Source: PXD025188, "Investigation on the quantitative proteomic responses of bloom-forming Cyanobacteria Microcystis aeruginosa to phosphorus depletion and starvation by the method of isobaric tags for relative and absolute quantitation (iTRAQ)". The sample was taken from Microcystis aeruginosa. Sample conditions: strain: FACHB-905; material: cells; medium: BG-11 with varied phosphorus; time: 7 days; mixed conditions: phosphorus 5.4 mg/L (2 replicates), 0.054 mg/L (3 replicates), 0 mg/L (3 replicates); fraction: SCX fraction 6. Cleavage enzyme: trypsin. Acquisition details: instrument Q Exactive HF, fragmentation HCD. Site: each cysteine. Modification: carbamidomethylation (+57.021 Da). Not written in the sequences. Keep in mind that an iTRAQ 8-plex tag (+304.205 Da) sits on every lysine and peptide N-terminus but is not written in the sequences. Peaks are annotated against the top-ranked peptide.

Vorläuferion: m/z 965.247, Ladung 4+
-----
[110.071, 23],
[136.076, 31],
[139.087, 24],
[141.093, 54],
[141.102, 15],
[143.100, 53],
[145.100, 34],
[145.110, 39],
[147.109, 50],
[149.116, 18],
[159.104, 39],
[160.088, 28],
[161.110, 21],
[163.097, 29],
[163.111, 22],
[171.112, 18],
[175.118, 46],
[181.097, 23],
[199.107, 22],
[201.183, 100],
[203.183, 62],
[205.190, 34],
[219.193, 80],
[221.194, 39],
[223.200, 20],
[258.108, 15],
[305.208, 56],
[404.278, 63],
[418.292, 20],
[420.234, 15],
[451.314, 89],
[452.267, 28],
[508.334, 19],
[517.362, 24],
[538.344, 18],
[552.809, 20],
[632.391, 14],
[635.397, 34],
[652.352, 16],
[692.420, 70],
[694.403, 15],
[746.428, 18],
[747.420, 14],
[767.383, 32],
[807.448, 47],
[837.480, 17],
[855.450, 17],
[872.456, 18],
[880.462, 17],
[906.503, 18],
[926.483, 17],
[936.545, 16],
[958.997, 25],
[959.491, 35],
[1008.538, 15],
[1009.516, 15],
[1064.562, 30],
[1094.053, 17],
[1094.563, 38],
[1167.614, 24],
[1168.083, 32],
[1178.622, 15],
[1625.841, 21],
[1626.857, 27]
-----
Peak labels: 451.314: y1+, 538.344: y2+, 635.397: y3+, 692.420: y4+, 807.448: y5+, 906.503: y6+, 552.809: y8++, 404.278: b1+, 517.362: b2+, 632.391: b3+, 747.420: b4+, 1008.538: b6+, 1178.622: b8+, 1094.053: b18-H2O++, 258.108: int. AEG, 110.071: imm. H, 305.208: whole tag, 1094.563: b18-H2O++ isotope
Rank 1: VIN[+0.9840]DNFGLAEGLMTTVHSM[+15.9949]TATQPTVDGPSK at M+1
Match confidence: 35%
Other contenders: VINDNFGLAEGLM[+15.9949]TTVHSMTATQPTVDGPSK at M+2 (20%); VINDNFGLAEGLMTTVHSM[+15.9949]TATQPTVDGPSK at M+2 (20%); VINDN[+0.9840]FGLAEGLMTTVHSM[+15.9949]TATQPTVDGPSK at M+1 (10%)
Species: Microcystis aeruginosa